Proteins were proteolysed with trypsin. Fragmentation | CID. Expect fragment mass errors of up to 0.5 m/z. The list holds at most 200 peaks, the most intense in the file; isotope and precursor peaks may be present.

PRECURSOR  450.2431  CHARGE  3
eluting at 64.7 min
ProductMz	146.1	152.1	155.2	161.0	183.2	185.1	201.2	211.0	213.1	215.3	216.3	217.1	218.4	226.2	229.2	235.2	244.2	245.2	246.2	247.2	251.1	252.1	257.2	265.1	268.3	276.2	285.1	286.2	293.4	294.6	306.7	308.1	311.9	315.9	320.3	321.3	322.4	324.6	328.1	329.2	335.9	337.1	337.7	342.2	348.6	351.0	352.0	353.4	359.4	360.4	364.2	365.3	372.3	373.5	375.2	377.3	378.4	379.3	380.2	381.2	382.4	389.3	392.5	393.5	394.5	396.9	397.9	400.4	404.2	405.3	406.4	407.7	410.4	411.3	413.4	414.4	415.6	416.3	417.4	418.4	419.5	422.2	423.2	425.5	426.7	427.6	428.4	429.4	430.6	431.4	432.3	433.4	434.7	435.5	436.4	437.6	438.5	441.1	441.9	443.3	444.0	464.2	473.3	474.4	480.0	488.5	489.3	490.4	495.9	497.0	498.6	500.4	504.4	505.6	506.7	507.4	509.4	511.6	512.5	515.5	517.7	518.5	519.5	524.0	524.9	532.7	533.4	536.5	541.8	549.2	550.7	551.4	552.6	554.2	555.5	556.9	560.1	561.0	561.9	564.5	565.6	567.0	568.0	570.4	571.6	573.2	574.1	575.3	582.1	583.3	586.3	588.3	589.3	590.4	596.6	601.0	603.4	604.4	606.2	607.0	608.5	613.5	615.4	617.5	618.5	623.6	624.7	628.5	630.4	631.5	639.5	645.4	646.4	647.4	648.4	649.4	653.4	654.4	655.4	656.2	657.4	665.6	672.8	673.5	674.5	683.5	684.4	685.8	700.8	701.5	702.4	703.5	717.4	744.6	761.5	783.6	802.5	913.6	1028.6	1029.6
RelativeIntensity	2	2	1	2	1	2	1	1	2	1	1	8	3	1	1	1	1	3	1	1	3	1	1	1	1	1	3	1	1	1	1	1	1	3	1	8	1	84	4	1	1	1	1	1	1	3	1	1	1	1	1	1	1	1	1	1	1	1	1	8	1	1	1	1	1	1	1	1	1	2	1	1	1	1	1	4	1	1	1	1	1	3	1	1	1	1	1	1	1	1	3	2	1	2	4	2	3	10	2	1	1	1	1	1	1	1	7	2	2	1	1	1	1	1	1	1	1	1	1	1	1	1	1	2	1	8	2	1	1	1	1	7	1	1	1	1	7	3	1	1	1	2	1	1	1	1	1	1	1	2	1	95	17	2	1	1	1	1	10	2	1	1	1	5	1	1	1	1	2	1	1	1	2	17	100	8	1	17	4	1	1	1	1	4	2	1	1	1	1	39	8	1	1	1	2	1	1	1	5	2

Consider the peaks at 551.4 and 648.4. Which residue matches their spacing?
The distance between the peaks is 97.0, which fits the residue mass of proline (P), 97.1.

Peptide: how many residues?
11 residues long.

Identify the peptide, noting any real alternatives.
HFGFVIPDDK[+8.0142]R[+10.0083]
Assignment confidence: very strong, 99%
Runners-up: none

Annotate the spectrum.
185.1 = y(1); 245.2 = b(4)^2; 285.1 = b(2); 321.3 = y(2); 324.6 = y(5)^2; 381.2 = y(6)^2; 436.4 = y(3); 489.3 = b(4); 490.4 = b(4) 13C; 532.7 = y(9)^2; 551.4 = y(4); 588.3 = b(5); 589.3 = b(5) 13C; 606.2 = y(10)^2; 648.4 = y(5); 649.4 = y(5) 13C; 701.5 = b(6); 702.4 = b(6) 13C; 1028.6 = b(9); 1029.6 = b(9) 13C

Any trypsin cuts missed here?
It has none.

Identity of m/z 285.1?
Assignment for m/z 285.1: b(2), i.e. the first 2 residues (HF), charge 1+.

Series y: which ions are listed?
y1, y2, y3, y4, y5, y6, y9 and y10.